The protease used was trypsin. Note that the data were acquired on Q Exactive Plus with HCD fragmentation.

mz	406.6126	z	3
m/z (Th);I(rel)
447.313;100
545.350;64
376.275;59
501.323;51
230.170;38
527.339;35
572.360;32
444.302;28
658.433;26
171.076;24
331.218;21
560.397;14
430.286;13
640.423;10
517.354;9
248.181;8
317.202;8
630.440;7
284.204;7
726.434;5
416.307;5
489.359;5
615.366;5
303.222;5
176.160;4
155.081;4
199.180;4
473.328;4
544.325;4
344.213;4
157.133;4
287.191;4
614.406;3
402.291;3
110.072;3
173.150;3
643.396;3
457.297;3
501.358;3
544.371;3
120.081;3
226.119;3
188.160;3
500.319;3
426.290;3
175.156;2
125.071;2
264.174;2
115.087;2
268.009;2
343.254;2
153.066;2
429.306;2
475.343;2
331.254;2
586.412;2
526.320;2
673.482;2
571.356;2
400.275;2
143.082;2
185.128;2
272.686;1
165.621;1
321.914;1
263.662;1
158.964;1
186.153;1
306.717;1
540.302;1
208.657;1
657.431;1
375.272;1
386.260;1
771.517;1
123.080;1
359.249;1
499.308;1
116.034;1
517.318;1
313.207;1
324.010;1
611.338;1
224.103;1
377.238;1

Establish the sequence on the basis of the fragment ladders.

At charge 3+, a precursor m/z of 406.6126 gives a neutral mass of 1216.816 Da.

y series, reading in from the C-terminus, initial value water plus a proton (19.018):
y1 376.275: +357.257 = K(+229.16)
y2 447.313: +71.038 = A
y3 560.397: +113.084 = L/I
y4 673.482: +113.085 = L/I
Difference between MH+ and the last y ion: 544.34 = a stretch that the mass alone does not identify

Starting from a proton (1.007), the b series reads from the N-terminus:
b1 331.218: +330.211 = T with the terminal +229.16
b2 444.302: +113.084 = L/I
b3 545.350: +101.048 = T
b4 658.433: +113.083 = L/I
b5 771.517: +113.084 = L/I
Step from the last b ion to MH+ less water: 428.30 = a gap consistent with A + K(+229.16)

Matched peptide: (+229.16)-TLTLIAK(+229.16). Calculated mass: 1216.816 Da. The masses do not tell L from I, so that choice is not read from the ladders.

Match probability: 99%
Marked peaks:
- y2, 447.313
- b3, 545.350
- y1, 376.275
- whole tag, 230.170
- b3-H2O, 527.339
- b2, 444.302
- b4, 658.433
- b1, 331.218
- y3, 560.397
- y2-NH3, 430.286
- b4-H2O, 640.423
- a3, 517.354
- a4, 630.440
- a2, 416.307
- a1, 303.222
- internal IA-CO, 157.133
- b2-H2O, 426.290
- y4, 673.482
- internal IA, 185.128
- b5, 771.517
- y1-NH3, 359.249